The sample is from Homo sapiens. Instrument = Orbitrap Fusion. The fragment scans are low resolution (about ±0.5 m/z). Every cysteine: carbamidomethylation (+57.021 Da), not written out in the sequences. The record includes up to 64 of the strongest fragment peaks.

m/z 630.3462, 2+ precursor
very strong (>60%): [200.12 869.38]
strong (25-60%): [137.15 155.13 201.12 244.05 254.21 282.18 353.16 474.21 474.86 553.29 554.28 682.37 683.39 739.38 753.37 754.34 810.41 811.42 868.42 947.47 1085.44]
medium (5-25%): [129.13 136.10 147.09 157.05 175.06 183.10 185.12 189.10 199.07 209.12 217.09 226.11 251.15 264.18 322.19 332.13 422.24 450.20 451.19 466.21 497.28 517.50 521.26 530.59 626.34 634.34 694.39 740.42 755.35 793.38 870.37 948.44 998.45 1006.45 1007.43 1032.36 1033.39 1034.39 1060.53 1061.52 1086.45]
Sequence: AQIHALEGGEVK[Label:13C(6)15N(2)] (confidence 0.99)
Modified residues: a heavy SILAC label on K12
Formula: C48[13C]6H90N14[15N]2O18
Backbone bonds with an ion: 8 of 11
Protein's organism: Homo sapiens
Observed mass: 1258.678 Da
Order not fixed by the main ion series: A1-Q2, G8-E10
Fragment ions: 155.13 = y1, 254.21 = y2, 497.28 = y5, 626.34 = y6, 739.38 = y7, 810.41 = y8, 947.47 = y9, 474.21 = y9++, 1060.53 = y10, 200.12 = b2, 450.20 = b4, 521.26 = b5, 634.34 = b6, 1006.45 = b10, 553.29 = b11++, 137.15 = y1-H2O, 793.38 = y8-NH3, 183.10 = b2-NH3, 422.24 = a4 or y4-H2O, 740.42 = y7 isotope, 811.42 = y8 isotope, 948.44 = y9 isotope, 1007.43 = b10 isotope, 1061.52 = y10 isotope